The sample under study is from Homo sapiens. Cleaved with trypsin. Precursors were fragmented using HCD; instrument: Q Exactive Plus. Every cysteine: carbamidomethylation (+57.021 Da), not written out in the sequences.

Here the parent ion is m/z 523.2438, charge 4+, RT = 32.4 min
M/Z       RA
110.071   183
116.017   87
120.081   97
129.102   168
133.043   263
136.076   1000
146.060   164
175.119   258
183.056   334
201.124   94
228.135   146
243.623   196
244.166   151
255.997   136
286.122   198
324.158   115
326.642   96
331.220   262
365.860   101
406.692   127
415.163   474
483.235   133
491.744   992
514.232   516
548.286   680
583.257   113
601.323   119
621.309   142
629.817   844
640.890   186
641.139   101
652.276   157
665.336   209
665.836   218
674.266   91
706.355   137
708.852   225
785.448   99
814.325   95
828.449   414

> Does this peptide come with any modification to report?
Reportable modification: yes; an acetaldehyde adduct on the N-terminus.

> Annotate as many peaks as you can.
175.119 [y1 +R] | 331.220 [y2 +R] | 406.692 [y6^2] | 491.744 [y8^2 +GL] | 548.286 [y9^2 +L] | 365.860 [y9^3] | 629.817 [y10^2 +Y] | 665.336 [y11^2 +A] | 708.852 [y12^2 +S] | 286.122 [b2 +(+26)-VC] | 415.163 [b3 +E] | 514.232 [b4 +V] | 674.266 [b5 +C] | 483.235 [y8-NH3^2] | 621.309 [y10-NH3^2] | 814.325 [b7-H2O] | 110.071 [immonium H] | 133.043 [immonium C(cam)] | 136.076 [immonium Y] | 665.836 [y11^2+i]

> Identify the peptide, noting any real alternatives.
(+26)-VCEVCSAYLGLHDNDRR [90%]